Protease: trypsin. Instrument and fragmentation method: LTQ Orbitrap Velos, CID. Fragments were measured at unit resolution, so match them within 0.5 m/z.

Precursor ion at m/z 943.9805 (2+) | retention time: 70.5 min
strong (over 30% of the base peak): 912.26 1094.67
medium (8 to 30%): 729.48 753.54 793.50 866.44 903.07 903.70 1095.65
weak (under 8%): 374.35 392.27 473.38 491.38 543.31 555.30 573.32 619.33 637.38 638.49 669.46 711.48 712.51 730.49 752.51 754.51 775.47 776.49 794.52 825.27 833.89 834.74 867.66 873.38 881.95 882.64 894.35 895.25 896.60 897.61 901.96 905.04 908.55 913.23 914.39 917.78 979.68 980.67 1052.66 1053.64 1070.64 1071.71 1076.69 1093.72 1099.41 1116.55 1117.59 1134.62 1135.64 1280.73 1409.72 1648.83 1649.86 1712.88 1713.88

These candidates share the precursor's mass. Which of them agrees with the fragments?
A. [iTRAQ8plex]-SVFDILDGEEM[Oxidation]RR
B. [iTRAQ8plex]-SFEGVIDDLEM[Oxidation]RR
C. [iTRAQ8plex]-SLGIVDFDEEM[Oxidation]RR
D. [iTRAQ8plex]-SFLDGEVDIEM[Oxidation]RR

A. The number of matched b and y ions is 13 for A, 5 for B, 4 for C and 5 for D.

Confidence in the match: 99%
Peaks accounted for: 392.27 b1, 473.38 b2-18, 491.38 b2, 638.49 b3, 753.54 b4, 754.51 b4 13C, 775.47 y6-18, 793.50 y6, 794.52 y6 13C, 866.44 b5, 979.68 b6, 980.67 b6 13C, 1076.69 b7-18, 1094.67 b7, 1095.65 b7 13C, 1116.55 y9-18, 1134.62 y9, 1135.64 y9 13C, 1280.73 b9, 1409.72 b10, 1712.88 b12, 1713.88 b12 13C